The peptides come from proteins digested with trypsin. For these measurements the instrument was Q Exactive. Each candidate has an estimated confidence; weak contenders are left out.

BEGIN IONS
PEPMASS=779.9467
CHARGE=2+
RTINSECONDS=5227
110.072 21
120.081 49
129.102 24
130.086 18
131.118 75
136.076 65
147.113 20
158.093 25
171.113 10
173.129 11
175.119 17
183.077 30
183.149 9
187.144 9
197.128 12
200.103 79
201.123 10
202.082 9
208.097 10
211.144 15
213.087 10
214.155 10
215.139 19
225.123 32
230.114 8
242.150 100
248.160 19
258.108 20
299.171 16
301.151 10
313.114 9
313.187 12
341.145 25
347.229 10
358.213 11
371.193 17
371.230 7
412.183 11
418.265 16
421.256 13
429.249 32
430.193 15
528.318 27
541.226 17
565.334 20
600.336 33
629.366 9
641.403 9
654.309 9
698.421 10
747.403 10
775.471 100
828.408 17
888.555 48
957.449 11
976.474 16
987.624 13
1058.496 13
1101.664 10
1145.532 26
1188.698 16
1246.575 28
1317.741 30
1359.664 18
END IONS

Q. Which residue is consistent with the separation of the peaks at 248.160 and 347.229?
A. The gap is 99.069, which matches valine (V), residue mass 99.068.

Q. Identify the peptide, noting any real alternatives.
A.
1. LQESNVLPIFAVTK - very high, 99%

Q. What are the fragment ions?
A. 120.081 immonium F, 129.102 y1-18, 130.086 y1-17, 147.113 y1, 214.155 a2, 225.123 b2-17, 242.150 b2, 248.160 y2, 301.151 internal SNV, 347.229 y3, 358.213 internal PIF, 371.193 b3, 418.265 y4, 429.249 internal PIFA, 430.193 internal ESNV, 528.318 internal PIFAV, 565.334 y5, 629.366 internal PIFAVT, 654.309 b6-17, 775.471 y7, 888.555 y8, 987.624 y9, 1101.664 y10, 1188.698 y11, 1317.741 y12
Probably co-isolated: NALAQETEVELYNDFPDQIK (3+), giving 299.171 b3, 600.336 y5, 747.403 y6, 976.474 y8